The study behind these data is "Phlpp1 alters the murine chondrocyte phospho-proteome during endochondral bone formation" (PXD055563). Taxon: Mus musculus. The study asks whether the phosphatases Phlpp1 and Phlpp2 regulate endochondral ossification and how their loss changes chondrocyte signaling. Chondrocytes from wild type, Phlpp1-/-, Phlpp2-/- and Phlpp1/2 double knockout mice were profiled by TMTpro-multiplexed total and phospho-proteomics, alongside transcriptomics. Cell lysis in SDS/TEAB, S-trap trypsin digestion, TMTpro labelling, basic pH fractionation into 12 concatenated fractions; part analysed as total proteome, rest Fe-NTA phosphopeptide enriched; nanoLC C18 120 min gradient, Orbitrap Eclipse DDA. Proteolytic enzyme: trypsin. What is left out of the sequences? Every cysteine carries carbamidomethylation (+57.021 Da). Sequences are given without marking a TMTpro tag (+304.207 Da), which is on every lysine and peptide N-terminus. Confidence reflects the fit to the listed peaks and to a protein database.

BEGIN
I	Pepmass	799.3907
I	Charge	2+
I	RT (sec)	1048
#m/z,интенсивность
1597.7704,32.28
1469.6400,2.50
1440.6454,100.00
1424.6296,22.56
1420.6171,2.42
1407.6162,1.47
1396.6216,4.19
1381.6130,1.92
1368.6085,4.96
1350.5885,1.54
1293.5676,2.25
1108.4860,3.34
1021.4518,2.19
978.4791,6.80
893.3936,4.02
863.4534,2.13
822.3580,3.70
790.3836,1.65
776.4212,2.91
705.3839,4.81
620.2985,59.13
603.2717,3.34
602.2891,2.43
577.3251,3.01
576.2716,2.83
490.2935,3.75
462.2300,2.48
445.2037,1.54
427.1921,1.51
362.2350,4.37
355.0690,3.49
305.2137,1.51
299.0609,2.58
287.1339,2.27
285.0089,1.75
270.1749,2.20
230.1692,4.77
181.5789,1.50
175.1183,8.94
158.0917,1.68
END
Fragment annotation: {"y1 +R": 175.1183, "y4 +GTE": 462.2300, "y6 +GT": 620.2985, "y8 +SN[Deamidated]": 822.3580, "y9 +A": 893.3936, "y10 +Q": 1021.4518, "y11 +S": 1108.4860, "b1 +G": 362.2350, "b2 +Q": 490.2935, "b3 +S": 577.3251, "b4 +Q": 705.3839, "b5 +A": 776.4212, "b6 +S": 863.4534, "b7 +N[Deamidated]": 978.4791, "y1-NH3": 158.0917, "y2-NH3": 287.1339, "y4-NH3": 445.2037, "y6-H2O": 602.2891, "y6-NH3": 603.2717, "p-H2O++": 790.3836, "p": 1597.7704, "intact tag": 305.2137}
Top candidate: GQSQASN[Deamidated]GTGTER [confident]
Elemental formula: C56[13C]7H105N19[15N]2O27 | Monoisotopic mass: 1596.7664 Da | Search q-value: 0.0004 | From protein: GRAM domain-containing protein 4 (Gramd4, Q8CB44) | Position in protein: 200-212 | Protein's organism: Mus musculus | Precursor neutral mass: 1596.767 Da